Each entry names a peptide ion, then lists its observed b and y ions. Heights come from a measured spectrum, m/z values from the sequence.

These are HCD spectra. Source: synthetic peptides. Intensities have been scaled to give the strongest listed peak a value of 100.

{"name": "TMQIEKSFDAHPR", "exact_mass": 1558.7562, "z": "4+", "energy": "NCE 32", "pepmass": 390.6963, "mz_values": [136.589, 175.119, 205.119, 233.095, 240.638, 272.172, 298.151, 361.154, 371.685, 400.544, 409.231, 415.201, 474.238, 479.249, 480.268, 486.910, 543.770, 595.295, 600.312, 664.341, 742.363, 829.395, 957.490, 1086.533], "intensity_values": [1, 22, 13, 4, 25, 100, 4, 4, 7, 2, 21, 9, 1, 16, 45, 1, 9, 33, 7, 1, 19, 38, 8, 4], "assignment": ["y2^2", "y1", "y3^2", "b2", "y4^2", "y2", "y5^2", "b3", "y6^2", "y10^3", "y3", "y7^2", "b4", "y8^2", "y4", "y12^3", "y9^2", "y5", "y10^2", "y11^2", "y6", "y7", "y8", "y9"]}

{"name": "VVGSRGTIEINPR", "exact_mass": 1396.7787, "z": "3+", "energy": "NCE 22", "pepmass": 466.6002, "mz_values": [199.144, 250.153, 272.172, 329.188, 386.215, 450.251, 499.299, 571.817, 600.328, 628.341, 649.862, 657.368, 770.452, 899.495], "intensity_values": [10, 1, 1, 1, 1, 1, 3, 1, 100, 3, 21, 1, 1, 1], "assignment": ["b2", "y4^2", "y2", "b7^2", "y3", "y8^2", "y4", "y10^2", "y11^2", "y5", "y12^2", "b7", "b8", "y8"]}

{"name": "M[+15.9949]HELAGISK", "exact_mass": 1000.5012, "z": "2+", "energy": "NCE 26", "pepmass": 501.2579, "mz_values": [147.113, 234.145, 285.102, 347.229, 404.250, 414.144, 427.740, 475.287, 527.228, 588.372, 598.265, 655.287, 717.414, 768.371, 854.473], "intensity_values": [24, 67, 58, 4, 16, 30, 37, 23, 14, 40, 16, 26, 100, 32, 22], "assignment": ["y1", "y2", "b2", "y3", "y4", "b3", "y8^2", "y5", "b4", "y6", "b5", "b6", "y7", "b7", "y8"]}

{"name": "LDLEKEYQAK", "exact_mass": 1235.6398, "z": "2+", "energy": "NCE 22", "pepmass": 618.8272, "mz_values": [147.113, 218.150, 229.118, 342.202, 346.208, 383.708, 448.230, 471.245, 504.772, 509.272, 510.256, 562.285, 599.340, 638.314, 728.383, 766.409, 891.446, 895.452, 1008.536, 1019.504, 1090.542, 1123.563], "intensity_values": [9, 11, 12, 8, 3, 2, 3, 14, 100, 13, 2, 37, 3, 18, 9, 25, 4, 18, 8, 10, 13, 2], "assignment": ["y1", "y2", "b2", "b3", "y3", "y6^2", "y7^2", "b4", "y8^2", "y4", "b8^2", "y9^2", "b5", "y5", "b6", "y6", "b7", "y7", "y8", "b8", "b9", "y9"]}

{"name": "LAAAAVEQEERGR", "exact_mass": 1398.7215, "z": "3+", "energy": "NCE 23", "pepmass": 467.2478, "mz_values": [175.119, 185.128, 194.624, 232.140, 256.166, 259.146, 323.667, 327.203, 387.696, 388.242, 398.240, 452.218, 497.308, 501.752, 517.284, 537.270, 572.789, 608.307, 643.826, 774.385], "intensity_values": [1, 20, 1, 1, 6, 1, 1, 2, 1, 1, 1, 3, 1, 8, 1, 20, 23, 100, 36, 1], "assignment": ["y1", "b2", "y3^2", "y2", "b3", "y4^2", "y5^2", "b4", "y6^2", "y3", "b5", "y7^2", "b6", "y8^2", "y4", "y9^2", "y10^2", "y11^2", "y12^2", "y6"]}

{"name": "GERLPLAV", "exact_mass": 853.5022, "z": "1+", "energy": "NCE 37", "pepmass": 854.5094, "mz_values": [187.071, 189.123, 343.172, 399.260, 456.257, 666.393, 668.445], "intensity_values": [29, 5, 100, 31, 20, 7, 14], "assignment": ["b2", "y2", "b3", "y4", "b4", "b6", "y6"]}

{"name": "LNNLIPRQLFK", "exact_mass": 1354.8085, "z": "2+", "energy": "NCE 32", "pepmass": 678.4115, "mz_values": [147.113, 228.134, 294.181, 342.177, 394.742, 407.265, 451.285, 455.261, 475.283, 507.827, 531.825, 535.324, 564.848, 568.345, 621.870, 691.425, 788.478, 821.499, 901.562, 949.558, 1014.646, 1062.642, 1128.689, 1209.710, 1242.732], "intensity_values": [12, 29, 12, 46, 3, 2, 1, 25, 2, 1, 1, 2, 8, 3, 12, 3, 100, 1, 32, 4, 11, 9, 15, 7, 2], "assignment": ["y1", "b2", "y2", "b3", "y6^2", "y3", "y7^2", "b4", "b8^2", "y8^2", "b9^2", "y4", "y9^2", "b5", "y10^2", "y5", "y6", "b7", "y7", "b8", "y8", "b9", "y9", "b10", "y10"]}

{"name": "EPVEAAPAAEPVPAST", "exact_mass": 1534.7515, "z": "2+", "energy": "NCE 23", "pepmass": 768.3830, "mz_values": [207.098, 375.187, 571.309, 597.288, 694.341, 700.351, 765.378, 836.415, 939.478, 965.457, 1161.579, 1329.668], "intensity_values": [5, 100, 15, 11, 2, 4, 3, 11, 7, 31, 84, 2], "assignment": ["y2", "y4", "y6", "b6", "b7", "y7", "b8", "b9", "y10", "b10", "b12", "b14"]}

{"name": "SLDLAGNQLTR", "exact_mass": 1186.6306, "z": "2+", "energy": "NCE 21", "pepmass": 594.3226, "mz_values": [175.119, 201.123, 276.167, 316.150, 380.209, 389.251, 429.234, 436.751, 494.265, 500.271, 517.309, 550.807, 557.293, 631.352, 671.336, 688.374, 759.411, 799.394, 872.495, 912.479, 987.522, 1013.526], "intensity_values": [7, 29, 13, 55, 3, 7, 26, 5, 17, 32, 6, 2, 3, 10, 3, 100, 75, 3, 20, 5, 45, 2], "assignment": ["y1", "b2", "y2", "b3", "y7^2", "y3", "b4", "y8^2", "y9^2", "b5", "y4", "y10^2", "b6", "y5", "b7", "y6", "y7", "b8", "y8", "b9", "y9", "b10"]}

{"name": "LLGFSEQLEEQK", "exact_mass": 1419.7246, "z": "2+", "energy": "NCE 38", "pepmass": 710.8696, "mz_values": [147.113, 227.175, 275.171, 284.197, 404.214, 518.297, 533.257, 646.341, 774.399, 903.442, 990.474, 1194.564], "intensity_values": [100, 91, 35, 70, 38, 43, 61, 51, 37, 30, 55, 55], "assignment": ["y1", "b2", "y2", "b3", "y3", "b5", "y4", "y5", "y6", "y7", "y8", "y10"]}

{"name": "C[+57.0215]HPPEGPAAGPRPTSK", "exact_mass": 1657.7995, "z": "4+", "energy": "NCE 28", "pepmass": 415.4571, "mz_values": [147.113, 198.078, 234.145, 298.097, 311.126, 327.854, 339.637, 346.861, 371.714, 388.163, 395.150, 407.233, 422.226, 423.682, 442.751, 475.895, 491.277, 519.788, 584.309, 632.836, 678.266, 685.399, 742.421, 813.458, 884.495], "intensity_values": [14, 6, 4, 9, 15, 10, 13, 3, 5, 6, 45, 9, 100, 16, 9, 8, 19, 54, 15, 23, 8, 4, 10, 7, 5], "assignment": ["y1", "b3^2", "y2", "b2", "b5^2", "y10^3", "b6^2", "y11^3", "y7^2", "b7^2", "b3", "y8^2", "y13^3", "b8^2", "y9^2", "b14^3", "y10^2", "y11^2", "y12^2", "y13^2", "b6", "y6", "y7", "y8", "y9"]}

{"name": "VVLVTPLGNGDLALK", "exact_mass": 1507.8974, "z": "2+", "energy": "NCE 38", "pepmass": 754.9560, "mz_values": [147.113, 199.144, 260.197, 312.228, 331.234, 411.297, 444.318, 499.287, 559.345, 616.366, 730.409, 787.431, 900.515, 997.568, 1098.615, 1197.684], "intensity_values": [19, 100, 8, 60, 6, 5, 13, 6, 4, 7, 7, 25, 9, 44, 17, 4], "assignment": ["y1", "b2", "y2", "b3", "y3", "b4", "y4", "y10^2", "y5", "y6", "y7", "y8", "y9", "y10", "y11", "y12"]}